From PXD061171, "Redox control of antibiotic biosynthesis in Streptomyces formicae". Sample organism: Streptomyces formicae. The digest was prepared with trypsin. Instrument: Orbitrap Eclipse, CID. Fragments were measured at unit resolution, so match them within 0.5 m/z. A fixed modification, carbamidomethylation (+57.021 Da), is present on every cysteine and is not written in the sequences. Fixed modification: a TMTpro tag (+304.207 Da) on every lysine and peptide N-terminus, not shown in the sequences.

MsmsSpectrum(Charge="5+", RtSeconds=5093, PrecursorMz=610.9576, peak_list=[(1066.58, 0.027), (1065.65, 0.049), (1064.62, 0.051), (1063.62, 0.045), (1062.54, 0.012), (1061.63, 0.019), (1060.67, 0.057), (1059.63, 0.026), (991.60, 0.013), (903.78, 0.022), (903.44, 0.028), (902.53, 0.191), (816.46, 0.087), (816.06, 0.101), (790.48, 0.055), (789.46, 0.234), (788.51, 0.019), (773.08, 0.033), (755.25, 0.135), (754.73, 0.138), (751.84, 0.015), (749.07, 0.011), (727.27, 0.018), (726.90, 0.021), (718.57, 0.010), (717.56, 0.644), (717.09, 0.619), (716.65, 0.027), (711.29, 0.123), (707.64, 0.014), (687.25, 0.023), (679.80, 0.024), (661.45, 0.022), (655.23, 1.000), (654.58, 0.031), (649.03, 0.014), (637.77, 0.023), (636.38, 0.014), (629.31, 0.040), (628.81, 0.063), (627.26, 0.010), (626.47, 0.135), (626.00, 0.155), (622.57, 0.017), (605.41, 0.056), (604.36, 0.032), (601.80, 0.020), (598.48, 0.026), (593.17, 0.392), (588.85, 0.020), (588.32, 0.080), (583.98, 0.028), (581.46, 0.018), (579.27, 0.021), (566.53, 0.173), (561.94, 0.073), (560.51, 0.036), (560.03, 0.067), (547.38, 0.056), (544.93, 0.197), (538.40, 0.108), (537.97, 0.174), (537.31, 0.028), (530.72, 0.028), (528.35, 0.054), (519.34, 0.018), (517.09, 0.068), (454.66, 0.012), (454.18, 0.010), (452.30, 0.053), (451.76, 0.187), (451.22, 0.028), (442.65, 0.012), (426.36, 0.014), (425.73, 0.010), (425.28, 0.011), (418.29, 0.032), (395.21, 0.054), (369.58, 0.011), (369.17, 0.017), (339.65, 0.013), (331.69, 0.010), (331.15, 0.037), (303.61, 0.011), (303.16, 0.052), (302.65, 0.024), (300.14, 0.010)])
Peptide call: LEGGQLWSVVEFQHVKPGK
Match confidence: 99%
Modified residues: only the fixed ones | Chemical formula: C123[13C]21H227N29[15N]6O36 | Share of listed intensity explained: 47% | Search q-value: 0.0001 | From protein: Elongation factor P (efp, A0A291Q3W2) | Residues: 15-33 | Neutral mass: 3049.752 Da
Interpreted peaks: 418.29 is b1 | 451.22 is y1 | 544.93 is b7^2 | 547.38 is b2 | 593.17 is y10^3 | 604.36 is b3 | 605.41 is y3 | 626.47 is y11^3 | 655.23 is y12^3 | 661.45 is b4 | 711.29 is y13-18^3 | 717.56 is y13^3 | 789.46 is b5 | 790.48 is b5 13C | 902.53 is b6 | 903.44 is b6 13C